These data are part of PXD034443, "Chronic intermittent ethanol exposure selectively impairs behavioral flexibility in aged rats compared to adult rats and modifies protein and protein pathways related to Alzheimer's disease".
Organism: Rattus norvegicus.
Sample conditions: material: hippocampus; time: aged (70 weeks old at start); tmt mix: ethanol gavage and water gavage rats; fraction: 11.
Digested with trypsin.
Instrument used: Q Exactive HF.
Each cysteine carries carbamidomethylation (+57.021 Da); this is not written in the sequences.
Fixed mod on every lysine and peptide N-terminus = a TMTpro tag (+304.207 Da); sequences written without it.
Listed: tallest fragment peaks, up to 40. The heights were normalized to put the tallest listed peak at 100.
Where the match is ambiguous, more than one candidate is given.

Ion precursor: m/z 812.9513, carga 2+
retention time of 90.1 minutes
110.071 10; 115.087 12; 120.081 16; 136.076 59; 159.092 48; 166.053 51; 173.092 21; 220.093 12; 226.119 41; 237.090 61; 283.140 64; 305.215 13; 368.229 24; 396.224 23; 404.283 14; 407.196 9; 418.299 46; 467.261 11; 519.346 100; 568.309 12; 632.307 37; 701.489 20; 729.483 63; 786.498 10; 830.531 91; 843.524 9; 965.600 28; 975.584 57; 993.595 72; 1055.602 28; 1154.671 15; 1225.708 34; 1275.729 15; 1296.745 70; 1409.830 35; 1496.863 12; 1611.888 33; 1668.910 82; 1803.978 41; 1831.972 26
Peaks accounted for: 166.05 [y1]; 237.09 [y2]; 407.20 [y4]; 632.31 [y6]; 418.30 [b1]; 519.35 [b2]; 729.48 [b4]; 830.53 [b5]; 993.60 [b6]; 1275.73 [b9]; 173.09 [y2-CH4SO]; 568.31 [y6-CH4SO]; 975.58 [b6-H2O]; 701.49 [a4]; 965.60 [a6]; 226.12 [internal-PQ]; 283.14 [internal-PQG]; 396.22 [internal-PQGL]; 467.26 [internal-PQGLA]; 136.08 [immonium Y]; 305.22 [cleaved tag]
Putative peptide: LTPITYPQGLAM(ox)
Probability correct: 99%
PTMs: oxidation on M12
Chemical formula: C68[13C]7H122N14[15N]2O21S
Intensity explained: 63%
Bond coverage: 9 of 11
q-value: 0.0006
Precursor neutral mass: 1623.888 Da
Cleavage: one end was not made by the enzyme
Order not fixed by the main ion series: P3-I4, P7-Q8